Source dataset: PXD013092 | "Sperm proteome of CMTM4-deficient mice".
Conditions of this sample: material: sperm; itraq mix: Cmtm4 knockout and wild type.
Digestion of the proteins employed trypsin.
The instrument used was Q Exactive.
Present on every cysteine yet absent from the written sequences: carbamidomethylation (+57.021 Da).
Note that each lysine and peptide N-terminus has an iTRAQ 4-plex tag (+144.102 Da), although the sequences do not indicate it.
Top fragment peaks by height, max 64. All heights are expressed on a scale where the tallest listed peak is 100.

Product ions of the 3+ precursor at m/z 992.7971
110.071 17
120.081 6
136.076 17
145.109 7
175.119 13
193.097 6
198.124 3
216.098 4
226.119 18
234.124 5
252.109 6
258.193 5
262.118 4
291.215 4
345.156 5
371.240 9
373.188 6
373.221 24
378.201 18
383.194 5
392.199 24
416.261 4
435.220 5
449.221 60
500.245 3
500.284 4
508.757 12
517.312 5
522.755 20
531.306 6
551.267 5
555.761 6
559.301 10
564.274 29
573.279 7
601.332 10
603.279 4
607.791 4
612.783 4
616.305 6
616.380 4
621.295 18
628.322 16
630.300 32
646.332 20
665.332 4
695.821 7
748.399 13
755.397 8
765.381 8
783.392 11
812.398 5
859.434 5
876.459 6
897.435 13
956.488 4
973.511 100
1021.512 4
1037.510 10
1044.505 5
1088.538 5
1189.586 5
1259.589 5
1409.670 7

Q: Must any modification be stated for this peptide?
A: Yes. Modification list: oxidation on M22.

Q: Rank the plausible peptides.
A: LDWSHNFTNMLGYTDPQFTELM[+15.9949]R (very strong, 99%)

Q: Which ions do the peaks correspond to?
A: y8-CH4SO (973.511) | b6++ (449.221) | b9++ (630.300) | b2 (373.221) | b5++ (392.199) | b4 (646.332) | b7++ (522.755) | b9-H2O++ (621.295) | internal PQ (226.119) | Imm-H (110.071) | Imm-Y (136.076) | b4-H2O (628.322) | y1 (175.119) | b6 (897.435) | y6-CH4SO (748.399) | b5 (783.392) | y8 (1037.510) | b3 (559.301) | y5-CH4SO (601.332) | y3-CH4SO (371.240) | b5-H2O (765.381) | a5 (755.397) | b10++ (695.821) | b8++ (573.279) | y12-CH4SO (1409.670) | intact tag (145.109) | a3 (531.306) | internal HN (252.109) | y7-CH4SO (876.459) | Imm-F (120.081) | internal PQF (373.188) | y9-CH4SO (1088.538) | b5-H2O++ (383.194) | internal NF-CO (234.124) | y10-CH4SO (1189.586) | y6 (812.398) | b7 (1044.505) | b9 (1259.589) | b1 (258.193) | internal NF (262.118) | internal TN (216.098) | y4-CH4SO (500.284) | internal PQFTE (603.279) | y5 (665.332) | internal PQ-CO (198.124)

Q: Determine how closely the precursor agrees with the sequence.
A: theoretical_mz=992.7974; error=-0.3 ppm.

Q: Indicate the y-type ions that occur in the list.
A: y1, y5, y6 and y8.

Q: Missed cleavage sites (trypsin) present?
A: None.

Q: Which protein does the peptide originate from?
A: Citrate synthase, mitochondrial (Cs, Q9CZU6), residues 234 to 256 (shared; other genes: 1).